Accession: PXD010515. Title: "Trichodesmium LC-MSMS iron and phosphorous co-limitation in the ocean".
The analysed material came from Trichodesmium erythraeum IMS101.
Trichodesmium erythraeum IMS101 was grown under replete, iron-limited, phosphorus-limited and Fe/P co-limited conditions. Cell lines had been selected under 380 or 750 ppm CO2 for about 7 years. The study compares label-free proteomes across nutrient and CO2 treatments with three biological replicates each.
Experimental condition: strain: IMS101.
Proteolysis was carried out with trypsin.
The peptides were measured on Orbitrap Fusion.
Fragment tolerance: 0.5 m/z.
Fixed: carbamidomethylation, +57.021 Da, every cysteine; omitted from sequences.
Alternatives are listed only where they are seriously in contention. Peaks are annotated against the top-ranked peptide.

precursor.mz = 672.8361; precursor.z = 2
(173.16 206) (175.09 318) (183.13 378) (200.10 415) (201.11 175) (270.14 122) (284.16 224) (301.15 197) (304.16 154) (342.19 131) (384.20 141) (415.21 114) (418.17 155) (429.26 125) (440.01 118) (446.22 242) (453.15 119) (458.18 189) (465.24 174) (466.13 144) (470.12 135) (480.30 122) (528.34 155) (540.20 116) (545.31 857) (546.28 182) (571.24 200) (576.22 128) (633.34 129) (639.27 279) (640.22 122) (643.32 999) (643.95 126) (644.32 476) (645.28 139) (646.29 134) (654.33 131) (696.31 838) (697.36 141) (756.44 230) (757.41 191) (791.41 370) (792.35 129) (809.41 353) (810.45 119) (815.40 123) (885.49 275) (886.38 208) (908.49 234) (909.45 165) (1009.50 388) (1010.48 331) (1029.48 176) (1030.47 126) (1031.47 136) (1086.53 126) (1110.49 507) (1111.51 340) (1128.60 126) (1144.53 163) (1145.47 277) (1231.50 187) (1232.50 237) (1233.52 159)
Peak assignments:
y1: 175.09
y2: 304.16
y5: 643.32
y6: 756.44
y7: 885.49
y9: 1029.48
y10: 1144.53
y11: 1231.50
y3-H2O: 415.21
y4-H2O: 528.34
b2-H2O: 183.13
b6-H2O: 571.24
a2: 173.16
y9+i: 1030.47
Best match: ISDGSEIPIEER (0.99)
PTMs: none
Molecular formula: C56H93N15O23
Calculated monoisotopic mass: 1343.6569 Da
Precursor mass error: +0.6 ppm
Matched intensity: 25%
Backbone bonds with an ion: 8 of 11
Protein's organism: Trichodesmium erythraeum